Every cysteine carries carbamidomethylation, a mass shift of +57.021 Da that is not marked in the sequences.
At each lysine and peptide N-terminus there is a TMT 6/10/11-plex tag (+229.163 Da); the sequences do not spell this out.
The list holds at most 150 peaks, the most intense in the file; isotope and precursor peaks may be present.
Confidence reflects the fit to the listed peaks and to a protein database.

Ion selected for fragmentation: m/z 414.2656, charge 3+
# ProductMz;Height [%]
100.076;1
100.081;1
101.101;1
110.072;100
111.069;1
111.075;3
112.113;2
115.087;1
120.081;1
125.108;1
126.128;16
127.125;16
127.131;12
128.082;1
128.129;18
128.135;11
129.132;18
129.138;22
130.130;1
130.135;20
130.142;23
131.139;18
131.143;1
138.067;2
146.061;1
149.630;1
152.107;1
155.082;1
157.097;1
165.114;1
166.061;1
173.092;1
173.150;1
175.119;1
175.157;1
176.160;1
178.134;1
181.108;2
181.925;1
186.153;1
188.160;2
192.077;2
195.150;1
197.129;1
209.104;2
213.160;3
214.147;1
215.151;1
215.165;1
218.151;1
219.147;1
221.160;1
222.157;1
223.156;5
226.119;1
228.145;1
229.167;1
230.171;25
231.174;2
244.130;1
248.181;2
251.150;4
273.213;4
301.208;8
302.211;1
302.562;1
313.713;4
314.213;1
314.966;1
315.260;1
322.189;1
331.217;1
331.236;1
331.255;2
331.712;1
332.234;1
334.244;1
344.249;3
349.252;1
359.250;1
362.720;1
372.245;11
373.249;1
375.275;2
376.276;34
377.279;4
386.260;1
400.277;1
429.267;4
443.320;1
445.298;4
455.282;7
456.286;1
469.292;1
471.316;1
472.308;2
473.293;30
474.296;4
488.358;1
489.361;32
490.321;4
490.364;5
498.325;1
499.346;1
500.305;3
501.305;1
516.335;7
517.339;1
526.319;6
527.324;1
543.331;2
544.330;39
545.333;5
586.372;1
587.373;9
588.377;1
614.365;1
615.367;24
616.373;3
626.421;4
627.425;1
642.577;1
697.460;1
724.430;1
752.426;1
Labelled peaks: 376.276 is y1, 489.361 is y2, 626.421 is y3, 313.713 is y3^2, 697.460 is y4, 301.208 is b1, 372.245 is b2, 473.293 is b3, 544.330 is b4, 615.367 is b5, 752.426 is b6, 359.250 is y1-17, 455.282 is b3-18, 526.319 is b4-18, 273.213 is a1, 344.249 is a2, 445.298 is a3, 516.335 is a4, 587.373 is a5, 724.430 is a6, 155.082 is int(AT-18), 173.092 is int(AT), 181.108 is int(AH-28), 209.104 is int(AH), 223.156 is int(HL-28), 226.119 is int(ATA-18), 244.130 is int(ATA), 251.150 is int(HL), 322.189 is int(AHL), 110.072 is immonium H, 230.171 is cleaved tag, 126.128 is tag reporter, 127.125 is tag reporter, 127.131 is tag reporter, 128.129 is tag reporter, 128.135 is tag reporter, 129.132 is tag reporter, 129.138 is tag reporter, 130.130 is tag reporter, 130.135 is tag reporter, 130.142 is tag reporter, 131.139 is tag reporter, 131.143 is tag reporter, 111.075 is immonium H iso1, 231.174 is cleaved tag iso1, 302.211 is b1 iso1, 314.213 is y3^2 iso1, 373.249 is b2 iso1, 377.279 is y1 iso1, 456.286 is b3-18 iso1, 474.296 is b3 iso1, 490.364 is y2 iso1, 517.339 is a4 iso1, 527.324 is b4-18 iso1, 545.333 is b4 iso1, 588.377 is a5 iso1, 616.373 is b5 iso1, 627.425 is y3 iso1
What it could be: {"AATAAHLK": "99%"}
Formula: C50[13C]8H99N13[15N]2O14 | Share of listed intensity explained: 90% | Backbone bonds with an ion: 7 of 7 | Species: Mus musculus | Residues the ladder does not order: none

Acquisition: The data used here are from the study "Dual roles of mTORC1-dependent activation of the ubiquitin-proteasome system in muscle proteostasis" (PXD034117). The material is from Mus musculus. Recorded for this sample: material: skeletal muscle. Peptides were produced with trypsin as the protease. Note that the instrument was Q Exactive HF.